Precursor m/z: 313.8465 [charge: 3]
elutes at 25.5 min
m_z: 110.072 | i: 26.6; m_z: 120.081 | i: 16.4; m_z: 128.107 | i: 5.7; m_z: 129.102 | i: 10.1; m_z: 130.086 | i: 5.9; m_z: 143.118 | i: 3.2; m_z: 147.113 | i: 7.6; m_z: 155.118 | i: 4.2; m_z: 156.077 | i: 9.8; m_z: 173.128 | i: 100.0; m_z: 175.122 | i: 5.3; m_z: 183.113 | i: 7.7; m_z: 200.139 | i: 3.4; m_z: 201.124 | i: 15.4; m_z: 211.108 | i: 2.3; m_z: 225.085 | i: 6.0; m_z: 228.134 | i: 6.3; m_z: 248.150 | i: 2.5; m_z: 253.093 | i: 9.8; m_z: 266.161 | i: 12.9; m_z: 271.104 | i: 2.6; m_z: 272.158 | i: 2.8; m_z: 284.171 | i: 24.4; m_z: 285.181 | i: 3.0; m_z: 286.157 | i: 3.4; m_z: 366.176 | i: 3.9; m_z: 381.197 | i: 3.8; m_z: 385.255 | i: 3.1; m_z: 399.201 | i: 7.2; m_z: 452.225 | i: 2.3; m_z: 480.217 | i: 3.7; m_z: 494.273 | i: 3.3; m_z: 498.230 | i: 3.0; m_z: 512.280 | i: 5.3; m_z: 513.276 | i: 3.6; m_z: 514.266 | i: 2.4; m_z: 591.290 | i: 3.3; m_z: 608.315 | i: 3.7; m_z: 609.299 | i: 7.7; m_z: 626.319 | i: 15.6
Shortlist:
* LSLNLDHK, probability 99%
Error: -0.9 ppm
Matched intensity: 76%
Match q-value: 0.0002
Taxon: Homo sapiens
Observed mass: 938.518 Da
Residues the ladder does not order: L1-S2
Assignments: y1 +K at 147.113; y2 +H at 284.171; y3 +D at 399.201; y4 +L at 512.280; y5 +N at 626.319; b2 +LS at 201.124; y1-H2O at 129.102; y1-NH3 at 130.086; y2-H2O at 266.161; y4-H2O at 494.273; y5-H2O at 608.315; y5-NH3 at 609.299; b2-H2O at 183.113; a2 at 173.128; internal LN-CO at 200.139; internal LN at 228.134; internal DH at 253.093; internal LDH at 366.176; internal NLDH at 480.217; immonium H at 110.072

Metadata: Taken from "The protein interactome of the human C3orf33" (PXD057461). The sample was prepared from Homo sapiens. Experimental condition: strain: U2OS; material: cells; genotype: stable expression of 3xFlag-tagged C3orf33; treatment: anti-Flag affinity purification; medium: DMEM high glucose with 10% FBS; extract: anti-Flag bead eluate (3xFlag peptide competition). The protein sample was treated with trypsin for digestion. The peptides were measured on Q Exactive.